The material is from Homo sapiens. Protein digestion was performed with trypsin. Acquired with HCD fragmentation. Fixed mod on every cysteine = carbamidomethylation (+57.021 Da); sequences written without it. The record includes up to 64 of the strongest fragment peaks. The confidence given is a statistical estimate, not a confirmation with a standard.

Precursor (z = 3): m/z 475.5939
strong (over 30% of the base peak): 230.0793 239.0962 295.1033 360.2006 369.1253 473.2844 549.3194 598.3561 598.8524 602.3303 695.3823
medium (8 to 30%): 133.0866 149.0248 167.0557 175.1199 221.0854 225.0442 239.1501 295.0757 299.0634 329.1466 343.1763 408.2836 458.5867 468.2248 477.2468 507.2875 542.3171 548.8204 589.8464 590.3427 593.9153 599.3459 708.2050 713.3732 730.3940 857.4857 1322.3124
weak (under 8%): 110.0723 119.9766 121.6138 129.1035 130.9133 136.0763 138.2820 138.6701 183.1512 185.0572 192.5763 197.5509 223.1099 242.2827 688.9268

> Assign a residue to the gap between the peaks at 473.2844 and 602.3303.
Peak-to-peak difference 129.0459; matches glutamine (Q) with deamidation, residue mass 129.0426.

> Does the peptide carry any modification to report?
Yes. To be listed: deamidation on Q8.

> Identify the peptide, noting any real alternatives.
DNVRPLQQ[+0.9840]LGQR
Assignment confidence: confident
Could also be: n/a

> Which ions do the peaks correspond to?
175.1199 -> y1+ +R | 360.2006 -> y3+ +GQ | 473.2844 -> y4+ +L | 602.3303 -> y5+ +Q[+0.9840] | 730.3940 -> y6+ +Q | 548.8204 -> y9++ +RPL | 598.3561 -> y10++ +V | 230.0793 -> b2+ +DN | 329.1466 -> b3+ +V | 695.3823 -> b6+ +RPL | 343.1763 -> y3-NH3+ | 713.3732 -> y6-NH3+ | 589.8464 -> y10-NH3++ | 468.2248 -> b4-NH3+ | 549.3194 -> y9++ isotope | 590.3427 -> y10-NH3++ isotope | 598.8524 -> y10++ isotope